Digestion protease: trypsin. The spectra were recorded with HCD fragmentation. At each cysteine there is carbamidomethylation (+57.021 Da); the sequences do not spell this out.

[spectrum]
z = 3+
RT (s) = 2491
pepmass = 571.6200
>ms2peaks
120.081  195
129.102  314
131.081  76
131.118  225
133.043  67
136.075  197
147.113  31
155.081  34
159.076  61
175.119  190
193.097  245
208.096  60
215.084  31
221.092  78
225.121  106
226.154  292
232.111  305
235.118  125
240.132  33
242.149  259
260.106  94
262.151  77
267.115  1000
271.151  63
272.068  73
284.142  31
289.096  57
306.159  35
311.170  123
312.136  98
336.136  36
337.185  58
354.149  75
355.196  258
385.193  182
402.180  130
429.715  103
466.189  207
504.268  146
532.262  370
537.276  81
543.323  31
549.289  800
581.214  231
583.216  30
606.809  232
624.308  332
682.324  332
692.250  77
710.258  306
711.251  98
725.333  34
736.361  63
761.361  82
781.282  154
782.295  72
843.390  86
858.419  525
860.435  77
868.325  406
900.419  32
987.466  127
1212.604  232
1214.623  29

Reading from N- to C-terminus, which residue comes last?
R (arginine).

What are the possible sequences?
{"IQCVPKEPHSFQSR": 0.90}

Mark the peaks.
175.119 → y1
262.151 → y2
537.276 → y4
624.308 → y5
761.361 → y6
858.419 → y7
429.715 → y7(2+)
987.466 → y8
1212.604 → y10
606.809 → y10(2+)
736.361 → y12(2+)
242.149 → b2
402.180 → b3
225.121 → b2-NH3
337.185 → int(PKE-H2O)
355.196 → int(PKE)
120.081 → immonium F
133.043 → immonium C(cam)

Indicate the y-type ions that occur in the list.
y1, y2, y4, y5, y6, y7, y8, y10 and y12.

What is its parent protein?
MYG1 exonuclease (MYG1, Q9HB07), residues 303 to 316.

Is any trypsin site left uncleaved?
The enzyme failed to cut after K6, giving a count of 1.

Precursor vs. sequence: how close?
Against the calculated m/z of 571.6228, the error is -4.8 ppm.